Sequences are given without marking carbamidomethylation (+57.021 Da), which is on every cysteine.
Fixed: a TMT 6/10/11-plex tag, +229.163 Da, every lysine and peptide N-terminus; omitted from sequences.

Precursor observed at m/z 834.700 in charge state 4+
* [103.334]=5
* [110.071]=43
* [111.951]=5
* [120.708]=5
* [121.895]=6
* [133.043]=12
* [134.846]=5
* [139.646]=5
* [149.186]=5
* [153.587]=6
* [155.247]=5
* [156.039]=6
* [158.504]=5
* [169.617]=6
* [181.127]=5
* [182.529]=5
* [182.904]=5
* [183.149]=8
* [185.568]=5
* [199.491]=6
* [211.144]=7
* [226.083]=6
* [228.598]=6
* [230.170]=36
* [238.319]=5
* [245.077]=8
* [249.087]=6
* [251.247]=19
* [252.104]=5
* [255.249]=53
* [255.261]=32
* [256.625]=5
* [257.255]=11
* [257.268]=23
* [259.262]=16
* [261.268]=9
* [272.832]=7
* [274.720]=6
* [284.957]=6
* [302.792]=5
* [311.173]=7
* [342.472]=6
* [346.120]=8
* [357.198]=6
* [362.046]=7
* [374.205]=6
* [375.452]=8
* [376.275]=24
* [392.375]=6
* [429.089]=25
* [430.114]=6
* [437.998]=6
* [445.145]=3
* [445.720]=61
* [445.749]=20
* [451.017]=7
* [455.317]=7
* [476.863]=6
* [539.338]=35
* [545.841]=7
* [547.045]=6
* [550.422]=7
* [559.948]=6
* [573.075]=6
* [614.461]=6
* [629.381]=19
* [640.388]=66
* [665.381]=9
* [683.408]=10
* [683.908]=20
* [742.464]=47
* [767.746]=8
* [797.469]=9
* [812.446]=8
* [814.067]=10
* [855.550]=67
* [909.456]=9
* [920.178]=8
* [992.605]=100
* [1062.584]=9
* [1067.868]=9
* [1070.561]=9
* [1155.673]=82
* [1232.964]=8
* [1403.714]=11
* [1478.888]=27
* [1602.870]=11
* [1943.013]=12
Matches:
1) AASLGLLHYPILNSSLDEGCQNITYK: probable
Cleavages seen: 11 of 25
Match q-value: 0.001
Protein: Dihydrolipoamide acetyltransferase component of pyruvate dehydrogenase complex (A0A3Q2D7W0)
Observed mass: 3334.771 Da
Fragment matches:
m/z 110.07: immonium H
m/z 133.04: immonium C(cam)
m/z 183.15: PI-CO internal
m/z 211.14: PI internal
m/z 230.17: tag ion
m/z 245.08: DE internal
m/z 346.12: GCQ internal
m/z 374.21: YPI internal
m/z 376.28: y(1)
m/z 539.34: y(2)
m/z 629.38: b(5)
m/z 640.39: y(3)
m/z 683.41: b(11)^2
m/z 742.46: b(6)
m/z 855.55: b(7)
m/z 992.61: b(8)
m/z 1062.58: b(18)^2
m/z 1155.67: b(9)
m/z 1478.89: b(12)

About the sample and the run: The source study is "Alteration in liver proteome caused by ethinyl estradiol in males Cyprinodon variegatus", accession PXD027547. Species of origin: Cyprinodon variegatus. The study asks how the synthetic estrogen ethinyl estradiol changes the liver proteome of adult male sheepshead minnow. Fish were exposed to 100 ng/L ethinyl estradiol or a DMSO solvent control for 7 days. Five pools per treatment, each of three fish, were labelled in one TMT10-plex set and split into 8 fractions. Proteins were digested with trypsin. For these measurements the instrument was LTQ Orbitrap Elite.